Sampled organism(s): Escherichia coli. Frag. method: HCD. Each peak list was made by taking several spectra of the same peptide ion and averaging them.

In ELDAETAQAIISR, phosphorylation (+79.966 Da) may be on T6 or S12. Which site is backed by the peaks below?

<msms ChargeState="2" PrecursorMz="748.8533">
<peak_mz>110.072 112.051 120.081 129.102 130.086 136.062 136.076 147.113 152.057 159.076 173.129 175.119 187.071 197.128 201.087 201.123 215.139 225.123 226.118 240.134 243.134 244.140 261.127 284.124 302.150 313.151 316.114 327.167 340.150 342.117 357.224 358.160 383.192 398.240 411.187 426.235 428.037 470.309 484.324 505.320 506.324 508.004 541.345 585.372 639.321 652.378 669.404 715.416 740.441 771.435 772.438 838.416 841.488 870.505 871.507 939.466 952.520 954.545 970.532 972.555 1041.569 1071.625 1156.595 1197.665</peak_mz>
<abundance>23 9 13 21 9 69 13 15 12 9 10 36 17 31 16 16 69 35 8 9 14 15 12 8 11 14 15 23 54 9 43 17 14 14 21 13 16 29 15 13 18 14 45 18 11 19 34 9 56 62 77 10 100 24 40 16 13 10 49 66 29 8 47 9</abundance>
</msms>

Ion evidence (y2 at 342.117, y5 at 639.321 and y7 at 838.416) fits S12, not T6. ELDAETAQAIIS[Phospho]R, with S12 as the site.

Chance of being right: 0.99
Explained peaks: 159.076 = internal DA-CO, 175.119 = y1, 187.071 = internal DA, 201.087 = internal AE, 215.139 = a2, 225.123 = b2-H2O, 243.134 = b2, 244.140 = y2-H3PO4, 316.114 = internal DAE, 340.150 = b3-H2O, 342.117 = y2, 357.224 = y3-H3PO4, 358.160 = b3, 411.187 = b4-H2O, 470.309 = y4-H3PO4, 541.345 = y5-H3PO4, 639.321 = y5, 669.404 = y6-H3PO4, 740.441 = y7-H3PO4, 838.416 = y7, 841.488 = y8-H3PO4, 939.466 = y8, 970.532 = y9-H3PO4, 1041.569 = y10-H3PO4, 1156.595 = y11-H3PO4